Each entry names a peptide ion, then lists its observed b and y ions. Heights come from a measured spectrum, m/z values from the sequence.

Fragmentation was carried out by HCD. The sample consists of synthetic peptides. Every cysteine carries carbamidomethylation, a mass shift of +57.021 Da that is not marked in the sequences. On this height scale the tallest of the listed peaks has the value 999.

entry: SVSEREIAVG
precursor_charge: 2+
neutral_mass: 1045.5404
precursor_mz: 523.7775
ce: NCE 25
masses: [175.108,187.108,246.145,274.140,344.667,359.229,387.211,401.209,430.727,436.727,486.261,559.283,644.373,688.326,773.415,801.410,860.447,872.447,971.516]
heights: [247,137,41,11,8,2,49,36,5,159,46,12,13,43,53,180,391,999,9]
assignment: ["y2","b2","y3","b3","b6^2","y4","y7^2","b7^2","y8^2","b8^2","b9^2","b5","y6","b6","y7","b7","y8","b8","b9"]

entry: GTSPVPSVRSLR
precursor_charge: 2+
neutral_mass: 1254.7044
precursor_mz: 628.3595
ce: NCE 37
masses: [159.076,175.119,246.108,288.203,343.161,375.235,407.748,442.230,457.283,505.809,531.336,549.325,599.849,630.405,717.437,814.489,881.484,913.558,1010.611,1081.600,1097.643]
heights: [141,956,63,74,197,187,982,69,68,999,46,560,84,30,65,931,59,72,218,188,44]
assignment: ["b2","y1","b3","y2","b4","y3","y7^2","b5","y8^2","y9^2","y4","y10^2","y11^2","y5","y6","y7","b9","y8","y9","b11","y10"]

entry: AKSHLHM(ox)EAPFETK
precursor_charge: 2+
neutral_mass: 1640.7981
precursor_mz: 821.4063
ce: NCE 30
masses: [147.113,200.139,248.160,377.203,424.230,511.248,524.271,537.314,559.774,621.324,633.308,674.373,678.324,692.361,697.830,721.840,748.354,785.888,821.404,821.409,950.451,968.439,1021.488,1105.498,1218.582,1265.609,1394.652,1495.700]
heights: [32,16,124,33,39,23,17,76,19,174,25,64,53,54,65,87,51,17,999,999,38,49,103,91,43,30,48,13]
assignment: ["y1","b2","y2","y3","b4","b9^2","y4","b5","b10^2","y5","b11^2","b6","y11^2","y6","b12^2","y12^2","b13^2","y13^2","y7","b7","b8","y8","b9","y9","y10","b11","b12","b13"]

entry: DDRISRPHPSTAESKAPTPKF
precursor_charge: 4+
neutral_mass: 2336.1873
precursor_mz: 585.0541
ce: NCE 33
masses: [166.086,231.061,294.181,295.171,330.689,372.193,387.162,387.863,391.234,394.737,438.253,445.225,488.239,489.249,492.282,517.250,559.948,581.292,583.627,589.334,615.978,631.815,649.661,660.372,667.334,682.012,724.710,731.855,775.371,839.419,840.432,874.937]
heights: [574,29,186,236,49,55,30,59,787,27,153,22,72,238,105,59,81,151,549,368,109,150,371,335,353,46,216,999,521,309,138,129]
assignment: ["y1","b2","y2","y5^2","y6^2","b6^2","b3","b10^3","y3","y7^2","y8^2","b12^3","b13^3","b8^2","y4","b14^3","b15^3","b10^2","b16^3","y5","b17^3","b11^2","b18^3","y6","b12^2","b19^3","b20^3","b13^2","b14^2","b15^2","b7","b16^2"]